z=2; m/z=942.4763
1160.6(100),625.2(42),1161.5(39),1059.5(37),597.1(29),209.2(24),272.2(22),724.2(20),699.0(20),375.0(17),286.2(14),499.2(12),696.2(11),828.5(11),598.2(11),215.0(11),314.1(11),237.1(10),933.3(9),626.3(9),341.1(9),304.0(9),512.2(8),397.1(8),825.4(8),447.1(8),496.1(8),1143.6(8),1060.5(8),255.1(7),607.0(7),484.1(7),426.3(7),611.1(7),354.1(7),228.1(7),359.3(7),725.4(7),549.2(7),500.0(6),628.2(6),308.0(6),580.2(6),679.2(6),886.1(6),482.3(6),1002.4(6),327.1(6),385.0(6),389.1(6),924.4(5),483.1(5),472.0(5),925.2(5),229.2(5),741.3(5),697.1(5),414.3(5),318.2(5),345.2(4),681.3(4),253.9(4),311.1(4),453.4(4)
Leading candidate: IDGMAHVTGGGFIENIPR [0.99]
Formula: C82H130N24O25S | Precursor mass error: +1.1 ppm | Protein: Phosphoribosylformylglycinamidine cyclo-ligase (purM, P12043) | Location: 241-258 | Neutral mass: 1882.938 Da | Order taken from the database: M4-A5, G10-F12, P17-R18
Fragment assignments:
- 272.2: y2 +PR
- 385.0: y3 +I
- 499.2: y4 +N
- 628.2: y5 +E
- 741.3: y6 +I
- 1002.4: y9 +GGF
- 1059.5: y10 +G
- 1160.6: y11 +T
- 699.0: y13++ +HV
- 828.5: y16++ +GMA
- 886.1: y17++ +D
- 286.2: b3 +IDG
- 625.2: b6 +MAH
- 724.2: b7 +V
- 825.4: b8 +T
- 255.1: y2-NH3
- 482.3: y4-NH3
- 389.1: a4
- 597.1: a6
- 696.2: a7
- 933.3: precursor-H2O++
- 626.3: b6 13C
- 1060.5: y10 13C
- 1161.5: y11 13C

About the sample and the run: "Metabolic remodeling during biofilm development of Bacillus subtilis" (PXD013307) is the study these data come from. Origin (species): Bacillus subtilis subsp. subtilis NCIB 3610 = ATCC 6051 = DSM 10. Sample conditions: strain: NCIB 3610; material: pellicle biofilm cells; time: 28 h. Peptides were generated by digestion with trypsin. Precursor fragmentation: HCD. Fragment masses are of low resolution, good to about 0.5 m/z.